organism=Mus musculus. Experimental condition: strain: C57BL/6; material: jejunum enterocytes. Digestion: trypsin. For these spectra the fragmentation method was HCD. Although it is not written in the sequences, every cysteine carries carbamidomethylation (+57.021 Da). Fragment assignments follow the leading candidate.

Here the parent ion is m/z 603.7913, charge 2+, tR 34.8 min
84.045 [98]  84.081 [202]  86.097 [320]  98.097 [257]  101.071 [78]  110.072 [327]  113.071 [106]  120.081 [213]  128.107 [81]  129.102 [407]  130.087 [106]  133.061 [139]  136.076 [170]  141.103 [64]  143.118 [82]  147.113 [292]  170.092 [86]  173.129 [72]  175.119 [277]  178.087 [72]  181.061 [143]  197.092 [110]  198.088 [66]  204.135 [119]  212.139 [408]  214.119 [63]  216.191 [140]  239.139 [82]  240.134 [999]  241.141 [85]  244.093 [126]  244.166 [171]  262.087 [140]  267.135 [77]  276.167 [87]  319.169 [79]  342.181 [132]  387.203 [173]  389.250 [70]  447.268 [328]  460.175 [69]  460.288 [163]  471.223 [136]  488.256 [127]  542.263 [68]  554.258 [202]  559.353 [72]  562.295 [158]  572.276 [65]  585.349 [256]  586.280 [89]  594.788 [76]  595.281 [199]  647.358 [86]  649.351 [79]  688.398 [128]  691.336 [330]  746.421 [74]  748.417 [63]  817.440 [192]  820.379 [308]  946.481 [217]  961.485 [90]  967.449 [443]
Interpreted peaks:
y1 +K 147.113
y2 +G 204.135
y4 +SR 447.268
y5 +D 562.295
y6 +E 691.336
y7 +E 820.379
y8 +F 967.449
b2 +[+26.0157]-VN 240.134
b3 +F 387.203
y1-H2O 129.102
y1-NH3 130.087
a1 98.097
a2 212.139
p-H2O^2 594.788
p-NH3^2 595.281
imm(E-H2O) 84.045
imm(K-NH3) 84.081
imm(F) 120.081
ID: [+26.0157]-VNFEEDSRGK (tentative, 60%)